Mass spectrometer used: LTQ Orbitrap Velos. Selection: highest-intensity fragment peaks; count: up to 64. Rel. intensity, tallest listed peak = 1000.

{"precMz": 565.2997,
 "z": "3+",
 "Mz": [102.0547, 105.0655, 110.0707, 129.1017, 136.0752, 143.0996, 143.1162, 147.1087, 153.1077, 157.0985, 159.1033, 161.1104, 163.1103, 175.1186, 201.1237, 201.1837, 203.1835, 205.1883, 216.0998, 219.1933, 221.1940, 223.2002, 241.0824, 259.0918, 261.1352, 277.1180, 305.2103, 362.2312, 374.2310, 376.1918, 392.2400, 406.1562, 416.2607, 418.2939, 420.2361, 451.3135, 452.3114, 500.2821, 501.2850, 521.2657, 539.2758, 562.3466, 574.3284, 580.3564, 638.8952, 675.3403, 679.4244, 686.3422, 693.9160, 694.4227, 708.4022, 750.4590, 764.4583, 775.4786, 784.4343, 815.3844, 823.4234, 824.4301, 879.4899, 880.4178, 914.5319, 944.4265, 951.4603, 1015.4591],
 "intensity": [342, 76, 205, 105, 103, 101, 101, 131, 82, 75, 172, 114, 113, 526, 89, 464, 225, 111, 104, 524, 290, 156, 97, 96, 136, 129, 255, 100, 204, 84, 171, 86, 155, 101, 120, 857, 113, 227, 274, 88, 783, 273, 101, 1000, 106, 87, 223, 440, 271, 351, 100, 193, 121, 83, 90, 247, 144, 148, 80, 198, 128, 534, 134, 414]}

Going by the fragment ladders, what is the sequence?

Precursor: m/z 565.2997; charge: 3+; neutral mass: 1692.877 Da.

From the C-terminus, the y series, with water plus one proton (19.018) as its origin:
y1 451.3135: +432.2957 = K(+304.21)
y2 580.3564: +129.0429 = E
y3 679.4244: +99.0680 = V
y4 750.4590: +71.0346 = A
Gap between the last y ion and the whole peptide (MH+): 943.43 = a stretch that the mass alone does not identify

We read the b series from the N-terminus, starting from a proton (1.007):
b1 392.2400: +391.2327 = S with the terminal +304.21
b2 539.2758: +147.0358 = M(+15.99)
b3 686.3422: +147.0664 = F
b4 815.3844: +129.0422 = E
b5 944.4265: +129.0421 = E
b6 1015.4591: +71.0326 = A
Going from the last b ion to the whole peptide (MH+ minus water): 660.41 = a stretch that the mass alone does not identify

matched_peptide = (+304.21)-SM(+15.99)FEEAVEK(+304.21); calculated_mass = 1692.885 Da.

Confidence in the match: 0.99
Fragment ions: 451.31 y1 +K(+304.21); 580.36 y2 +E; 679.42 y3 +V; 750.46 y4 +A; 392.24 b1 +(+304.21)-S; 539.28 b2 +M(+15.99); 686.34 b3 +F; 815.38 b4 +E; 944.43 b5 +E; 1015.46 b6 +A; 562.35 y2-H2O; 521.27 b2-H2O; 880.42 b5-CH4SO; 951.46 b6-CH4SO; 406.16 int. FEE; 102.05 immonium E; 305.21 cleaved tag; 452.31 y1 iso1